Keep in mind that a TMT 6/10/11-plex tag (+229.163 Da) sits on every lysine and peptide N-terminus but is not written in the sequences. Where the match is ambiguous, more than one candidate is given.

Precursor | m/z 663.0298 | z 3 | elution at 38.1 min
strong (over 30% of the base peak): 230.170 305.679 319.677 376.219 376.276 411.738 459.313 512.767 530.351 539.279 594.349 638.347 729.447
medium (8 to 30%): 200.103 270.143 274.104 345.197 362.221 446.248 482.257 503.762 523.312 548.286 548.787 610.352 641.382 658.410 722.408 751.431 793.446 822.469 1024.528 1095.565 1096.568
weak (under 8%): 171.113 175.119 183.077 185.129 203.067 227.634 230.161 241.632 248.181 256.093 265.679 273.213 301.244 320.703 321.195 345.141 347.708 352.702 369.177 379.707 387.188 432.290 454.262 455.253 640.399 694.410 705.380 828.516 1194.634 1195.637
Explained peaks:
171.113  int. AV
185.129  int. IA
200.103  int. AQ
203.067  int. SD
230.170  tag ion
241.632  b_2++
256.093  int. ASD-H2O
270.143  b_3++
274.104  int. ASD
319.677  b_4++
345.141  int. ASDA
345.197  b_1+
376.219  b_5++
376.276  y_1+
387.188  int. IASD
411.738  b_6++
446.248  b_7-H2O++
454.262  a_2+
455.253  b_7++
459.313  y_2-CH4SO+
482.257  b_2+
503.762  b_8-H2O++
512.767  b_8++
523.312  y_2+
530.351  y_3-CH4SO+
539.279  b_3+
548.286  b_9++
548.787  b_9++ iso1
594.349  y_3+
610.352  a_4+
638.347  b_4+
658.410  y_4-CH4SO+
705.380  y_4-NH3+
722.408  y_4+
729.447  y_5-CH4SO+
751.431  b_5+
793.446  y_5+
822.469  b_6+
828.516  y_6-CH4SO+
1024.528  b_8+
1095.565  b_9+
1096.568  b_9+ iso1
1194.634  b_10+
1195.637  b_10+ iso1
Candidate: DHGVIASDAVAQAM(ox)K
Confidence: 99%
PTMs: oxidation on M14
Monoisotopic mass: 1986.0610 Da
Precursor mass error: +3.3 ppm
Explained intensity: 88%
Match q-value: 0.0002
Source protein: Protein-L-isoaspartate(D-aspartate) O-methyltransferase (Pcmt, Q27869)
Position in protein: 19-33
Species: Drosophila melanogaster

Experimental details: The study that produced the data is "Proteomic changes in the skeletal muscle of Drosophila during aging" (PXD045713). The sample analysed here came from Drosophila melanogaster. The sample: run type: fraction series; strain: w1118; material: thorax (skeletal muscle), male; mixed conditions: age 1 week and 8 weeks; fraction: 14. Protease: trypsin. For these measurements the instrument was Orbitrap Fusion and fragmentation was done by HCD.